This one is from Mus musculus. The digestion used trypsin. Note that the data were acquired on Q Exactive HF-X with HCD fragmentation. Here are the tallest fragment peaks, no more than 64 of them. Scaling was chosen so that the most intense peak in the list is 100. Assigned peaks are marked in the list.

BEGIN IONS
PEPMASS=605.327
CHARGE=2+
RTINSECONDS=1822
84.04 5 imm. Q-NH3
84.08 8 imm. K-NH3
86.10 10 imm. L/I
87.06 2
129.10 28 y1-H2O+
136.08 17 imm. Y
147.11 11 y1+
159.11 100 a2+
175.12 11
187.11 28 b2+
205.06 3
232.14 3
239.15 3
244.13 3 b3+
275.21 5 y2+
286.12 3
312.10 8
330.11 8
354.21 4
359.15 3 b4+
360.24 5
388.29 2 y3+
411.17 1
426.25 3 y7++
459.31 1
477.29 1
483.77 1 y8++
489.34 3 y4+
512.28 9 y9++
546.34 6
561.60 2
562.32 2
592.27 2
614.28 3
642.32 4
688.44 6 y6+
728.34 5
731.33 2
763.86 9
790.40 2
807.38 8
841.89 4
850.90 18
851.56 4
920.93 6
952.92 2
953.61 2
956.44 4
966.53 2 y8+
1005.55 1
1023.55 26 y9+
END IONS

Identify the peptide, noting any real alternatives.
SVGDYAQTLKK
Conf.: 0.99

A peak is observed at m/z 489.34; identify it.
Assignment for m/z 489.34: y4+, i.e. the last 4 residues (TLKK), charge 1+.

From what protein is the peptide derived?
Transmembrane protein 209 (Tmem209, Q8BRG8), residues 278 to 288.